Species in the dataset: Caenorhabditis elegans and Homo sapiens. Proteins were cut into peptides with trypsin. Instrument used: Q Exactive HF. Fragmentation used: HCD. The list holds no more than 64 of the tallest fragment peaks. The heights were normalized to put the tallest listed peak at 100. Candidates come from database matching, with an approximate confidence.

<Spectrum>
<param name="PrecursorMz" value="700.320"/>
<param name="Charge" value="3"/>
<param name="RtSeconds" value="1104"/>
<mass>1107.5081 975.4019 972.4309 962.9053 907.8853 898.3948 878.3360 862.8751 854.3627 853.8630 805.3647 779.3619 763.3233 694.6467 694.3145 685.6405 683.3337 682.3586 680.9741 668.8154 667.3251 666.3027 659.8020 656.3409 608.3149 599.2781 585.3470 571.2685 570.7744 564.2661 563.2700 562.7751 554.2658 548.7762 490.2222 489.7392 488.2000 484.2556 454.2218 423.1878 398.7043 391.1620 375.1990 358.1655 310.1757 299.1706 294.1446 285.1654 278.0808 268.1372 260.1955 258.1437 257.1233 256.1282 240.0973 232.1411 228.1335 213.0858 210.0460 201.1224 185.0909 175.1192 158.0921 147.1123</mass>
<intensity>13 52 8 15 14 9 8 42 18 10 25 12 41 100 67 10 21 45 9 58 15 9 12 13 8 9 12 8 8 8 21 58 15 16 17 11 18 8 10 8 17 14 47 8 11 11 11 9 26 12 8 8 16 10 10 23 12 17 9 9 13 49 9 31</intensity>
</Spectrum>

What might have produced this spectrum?
QRPREEQAEPDGTDDAER
Conf.: 0.99

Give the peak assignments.
m/z 694.6467: p-17^3
m/z 694.3145: p-18^3
m/z 668.8154: b11^2
m/z 562.7751: b9^2
m/z 975.4019: y9
m/z 175.1192: y1
m/z 375.1990: y3
m/z 862.8751: b15^2
m/z 763.3233: y7
m/z 805.3647: b14^2
m/z 488.2000: y9^2
m/z 854.3627: b15-17^2
m/z 213.0858: internal PD
m/z 398.7043: b6^2
m/z 490.2222: y4
m/z 962.9053: b17^2
m/z 554.2658: b9-17^2
m/z 907.8853: y16^2
m/z 185.0909: internal PD-28
m/z 1107.5081: b9-17
m/z 659.8020: b11-18^2
m/z 268.1372: b2-17
m/z 489.7392: b8-17^2
m/z 454.2218: b7-17^2
m/z 853.8630: b15-18^2
m/z 285.1654: b2
m/z 898.3948: b16^2
m/z 158.0921: y1-17
m/z 358.1655: y3-17
m/z 878.3360: y8

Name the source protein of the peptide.
Myosin-2 (myo-2, P12845, Caenorhabditis elegans), residues 370 to 387.

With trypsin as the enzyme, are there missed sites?
Yes: after R4 (1 in all).

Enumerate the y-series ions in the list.
y1, y3, y4, y7, y8, y9 and y16.